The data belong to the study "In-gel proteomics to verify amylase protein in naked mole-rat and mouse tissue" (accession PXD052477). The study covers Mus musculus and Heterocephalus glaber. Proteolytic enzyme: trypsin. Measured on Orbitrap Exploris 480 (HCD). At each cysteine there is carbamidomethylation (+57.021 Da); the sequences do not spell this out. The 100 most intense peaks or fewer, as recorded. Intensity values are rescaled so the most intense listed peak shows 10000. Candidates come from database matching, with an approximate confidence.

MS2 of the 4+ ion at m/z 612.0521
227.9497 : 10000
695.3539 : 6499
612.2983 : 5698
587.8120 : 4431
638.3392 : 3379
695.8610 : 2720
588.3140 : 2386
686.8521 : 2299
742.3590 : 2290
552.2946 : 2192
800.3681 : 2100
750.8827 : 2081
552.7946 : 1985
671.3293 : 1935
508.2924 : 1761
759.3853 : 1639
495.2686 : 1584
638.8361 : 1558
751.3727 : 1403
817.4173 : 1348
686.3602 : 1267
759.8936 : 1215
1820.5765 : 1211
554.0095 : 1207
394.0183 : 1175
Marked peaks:
495.2686	y8++
552.2946	y9++
587.8120	y10++
638.3392	y11++
695.3539	y12++
759.3853	y13++
671.3293	b6
800.3681	b7
508.2924	y4-NH3
686.3602	y12-H2O++
686.8521	y12-NH3++
750.8827	y13-NH3++
552.7946	y9++ M+1
588.3140	y10++ M+1
638.8361	y11++ M+1
695.8610	y12++ M+1
759.8936	y13++ M+1
Best match: TPTIEEEQQNTANAQHQPPRR
Chance of being right: 0.90
Could also be: none close
PTMs: none | Formula: C100H161N35O37 | Monoisotopic mass: 2444.1793 Da | Error: +0.0 ppm | Intensity explained: 63% | Backbone bonds with an ion: 8 of 20 | Protein's organism: Heterocephalus glaber | Neutral mass: 2444.179 Da | Order taken from the database: T1-E6, A14-R21